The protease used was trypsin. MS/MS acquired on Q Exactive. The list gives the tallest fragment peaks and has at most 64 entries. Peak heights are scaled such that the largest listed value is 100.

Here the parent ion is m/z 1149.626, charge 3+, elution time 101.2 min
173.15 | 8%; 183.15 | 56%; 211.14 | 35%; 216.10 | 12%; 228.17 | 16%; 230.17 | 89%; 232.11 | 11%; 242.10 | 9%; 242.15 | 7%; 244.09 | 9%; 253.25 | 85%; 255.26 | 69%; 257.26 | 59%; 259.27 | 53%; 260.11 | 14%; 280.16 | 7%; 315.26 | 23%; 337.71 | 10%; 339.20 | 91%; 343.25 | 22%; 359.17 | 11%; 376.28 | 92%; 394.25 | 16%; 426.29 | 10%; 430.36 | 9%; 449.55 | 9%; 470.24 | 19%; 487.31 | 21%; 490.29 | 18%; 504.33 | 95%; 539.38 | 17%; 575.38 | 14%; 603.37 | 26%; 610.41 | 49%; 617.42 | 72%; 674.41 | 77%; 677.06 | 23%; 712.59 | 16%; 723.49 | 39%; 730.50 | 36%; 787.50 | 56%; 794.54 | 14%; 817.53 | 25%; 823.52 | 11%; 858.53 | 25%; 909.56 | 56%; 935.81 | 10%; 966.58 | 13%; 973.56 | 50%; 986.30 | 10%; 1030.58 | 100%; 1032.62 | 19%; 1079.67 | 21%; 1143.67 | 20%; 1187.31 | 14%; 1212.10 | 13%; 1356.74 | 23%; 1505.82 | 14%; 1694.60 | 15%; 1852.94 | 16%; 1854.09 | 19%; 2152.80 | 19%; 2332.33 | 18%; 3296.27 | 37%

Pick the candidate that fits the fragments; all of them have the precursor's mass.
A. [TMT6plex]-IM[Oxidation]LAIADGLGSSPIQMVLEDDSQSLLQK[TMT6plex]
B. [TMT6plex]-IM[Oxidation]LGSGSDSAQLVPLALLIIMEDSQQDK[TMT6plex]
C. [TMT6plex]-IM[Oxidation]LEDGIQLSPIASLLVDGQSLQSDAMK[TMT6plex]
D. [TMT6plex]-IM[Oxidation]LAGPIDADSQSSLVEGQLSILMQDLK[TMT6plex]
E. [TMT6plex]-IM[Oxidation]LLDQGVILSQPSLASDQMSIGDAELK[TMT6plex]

Candidate A: [TMT6plex]-IM[Oxidation]LAIADGLGSSPIQMVLEDDSQSLLQK[TMT6plex].

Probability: 99%
Explained peaks:
ion	m/z
b8	1030.58
y2	504.33
y1	376.28
internal PIQ	339.20
cleaved tag	230.17
b4	674.41
y3	617.42
b7-CH4SO	909.56
internal PI-CO	183.15
b5	787.50
b7	973.56
b4-CH4SO	610.41
b5-CH4SO	723.49
y4	730.50
internal PI	211.14
b3	603.37
b6	858.53
y5	817.53
a1	315.26
b12-H2O	1356.74
b1	343.25
y2-NH3	487.31
b9-CH4SO	1079.67
b9	1143.67
y7	1032.62
internal PIQM	470.24
b2	490.29
b3-CH4SO	539.38
a3	575.38
internal QM	260.11
b6-CH4SO	794.54
b8-CH4SO	966.58
internal SQ	216.10
internal QMV	359.17
internal QM-CO	232.11
b2-CH4SO	426.29
internal ADG	244.09
internal IQ	242.15